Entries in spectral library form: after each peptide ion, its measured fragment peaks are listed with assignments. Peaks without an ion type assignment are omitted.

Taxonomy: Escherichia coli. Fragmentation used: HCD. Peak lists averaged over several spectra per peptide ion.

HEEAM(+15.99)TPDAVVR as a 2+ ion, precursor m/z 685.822
  (110.071;100) (H immonium)
  (112.087;9) (R-NH3 immonium)
  (143.118;6) (int. AV-CO)
  (158.092;8) (y_1-NH3)
  (171.113;7) (int. AV)
  (175.119;63) (y_1)
  (187.072;6) (int. DA)
  (213.087;6) (int. PD)
  (239.114;32) (a_2)
  (249.098;10) (b_2-H2O)
  (257.162;5) (y_2-NH3)
  (267.109;45) (b_2)
  (284.126;9) (int. PDA)
  (378.142;19) (b_3-H2O)
  (383.194;5) (int. PDAV)
  (396.152;11) (b_3)
  (444.293;31) (y_4)
  (467.189;6) (b_4)
  (653.827;8) (p-CH4SO++)
  (656.375;31) (y_6)
  (757.419;13) (y_7)
  (840.465;9) (y_8-CH4SO)
  (911.498;18) (y_9-CH4SO)
  (1040.538;33) (y_10-CH4SO)
  (1169.584;31) (y_11-CH4SO)
Assignment confidence: 99%